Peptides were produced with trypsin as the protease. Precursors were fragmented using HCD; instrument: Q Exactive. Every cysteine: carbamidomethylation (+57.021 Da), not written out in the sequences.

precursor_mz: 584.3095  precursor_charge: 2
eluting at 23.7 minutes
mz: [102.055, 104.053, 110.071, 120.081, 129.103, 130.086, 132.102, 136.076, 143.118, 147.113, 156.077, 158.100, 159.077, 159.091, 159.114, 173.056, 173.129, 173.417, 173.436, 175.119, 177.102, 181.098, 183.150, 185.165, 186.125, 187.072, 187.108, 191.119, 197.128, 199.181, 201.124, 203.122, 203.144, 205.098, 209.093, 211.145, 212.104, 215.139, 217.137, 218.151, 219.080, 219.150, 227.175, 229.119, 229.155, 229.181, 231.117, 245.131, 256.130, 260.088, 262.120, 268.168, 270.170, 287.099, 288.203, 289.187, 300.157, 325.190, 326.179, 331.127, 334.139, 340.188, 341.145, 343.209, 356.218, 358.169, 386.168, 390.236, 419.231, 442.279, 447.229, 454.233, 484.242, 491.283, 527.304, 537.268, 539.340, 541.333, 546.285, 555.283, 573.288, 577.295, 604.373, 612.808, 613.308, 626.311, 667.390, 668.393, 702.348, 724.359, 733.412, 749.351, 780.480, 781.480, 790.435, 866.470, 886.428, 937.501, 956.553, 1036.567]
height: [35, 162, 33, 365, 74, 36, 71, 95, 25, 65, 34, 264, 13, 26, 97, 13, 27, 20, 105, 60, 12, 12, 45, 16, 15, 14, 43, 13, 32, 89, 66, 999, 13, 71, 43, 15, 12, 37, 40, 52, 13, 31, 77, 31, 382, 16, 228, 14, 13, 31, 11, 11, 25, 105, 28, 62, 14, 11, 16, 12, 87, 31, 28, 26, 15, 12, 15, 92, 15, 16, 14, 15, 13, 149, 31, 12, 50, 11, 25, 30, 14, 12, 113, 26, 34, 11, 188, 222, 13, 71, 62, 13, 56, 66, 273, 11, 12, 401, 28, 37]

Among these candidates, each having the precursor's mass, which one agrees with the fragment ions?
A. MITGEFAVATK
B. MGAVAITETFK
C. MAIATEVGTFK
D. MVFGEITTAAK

Candidate D: MVFGEITTAAK. Matched fragment ions of the b and y series: 3 for A, 2 for B, 2 for C and 11 for D.

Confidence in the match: very strong
Ions assigned: a2 at 203.122 | y9 at 937.501 | imm F at 120.081 | y8 at 790.435 | b2 at 231.117 | imm M at 104.053 | y5 at 491.283 | y6 at 604.373 | y4 at 390.236 | internal-FGE at 334.139 | y1-H2O at 129.103 | internal-FG at 205.098 | y2-NH3 at 201.124 | y1 at 147.113 | y7 at 733.412 | y3 at 289.187 | y2 at 218.151 | internal-IT at 215.139 | y10 at 1036.567 | y1-NH3 at 130.086 | imm E at 102.055 | internal-IT-H2O at 197.128 | internal-GE at 187.072 | internal-GEI at 300.157 | internal-GE-CO at 159.077 | internal-FG-CO at 177.102